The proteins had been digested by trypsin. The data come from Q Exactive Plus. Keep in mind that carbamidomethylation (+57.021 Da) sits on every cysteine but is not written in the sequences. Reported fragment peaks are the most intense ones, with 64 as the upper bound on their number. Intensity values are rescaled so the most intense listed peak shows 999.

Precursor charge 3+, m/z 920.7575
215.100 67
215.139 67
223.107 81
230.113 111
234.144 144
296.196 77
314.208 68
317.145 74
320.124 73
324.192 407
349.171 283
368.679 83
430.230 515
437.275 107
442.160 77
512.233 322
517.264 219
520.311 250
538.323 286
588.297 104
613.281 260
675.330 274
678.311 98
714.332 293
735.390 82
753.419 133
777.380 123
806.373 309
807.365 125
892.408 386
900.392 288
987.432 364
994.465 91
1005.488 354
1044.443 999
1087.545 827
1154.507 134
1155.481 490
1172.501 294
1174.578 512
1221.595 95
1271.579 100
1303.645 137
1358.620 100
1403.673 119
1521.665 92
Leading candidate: M[+15.9949]KTDSVVDLFSYSVQGSGETTYDSK - 0.99
Modifications: oxidation on M1 | Elemental formula: C118H182N28O46S | Calculated mass: 2759.2484 Da | Precursor error: +0.8 ppm | Explained intensity: 47% | Bond coverage: 15 of 24 | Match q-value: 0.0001 | Neutral mass: 2759.251 Da
Ions assigned:
215.100 67 ?
215.139 67 ?
223.107 81 ?
230.113 111 ?
234.144 144 y2
296.196 77 ?
314.208 68 ?
317.145 74 ?
320.124 73 ?
324.192 407 ?
349.171 283 y3
368.679 83 ?
430.230 515 ?
437.275 107 ?
442.160 77 ?
512.233 322 y4
517.264 219 ?
520.311 250 ?
538.323 286 ?
588.297 104 ?
613.281 260 y5
675.330 274 ?
678.311 98 b6
714.332 293 y6
735.390 82 ?
753.419 133 ?
777.380 123 b7
806.373 309 ?
807.365 125 ?
892.408 386 b8
900.392 288 y8
987.432 364 y9
994.465 91 ?
1005.488 354 b9
1044.443 999 y10
1087.545 827 ?
1154.507 134 ?
1155.481 490 y11-NH3
1172.501 294 y11
1174.578 512 ?
1221.595 95 ?
1271.579 100 y12
1303.645 137 ?
1358.620 100 ?
1403.673 119 ?
1521.665 92 y14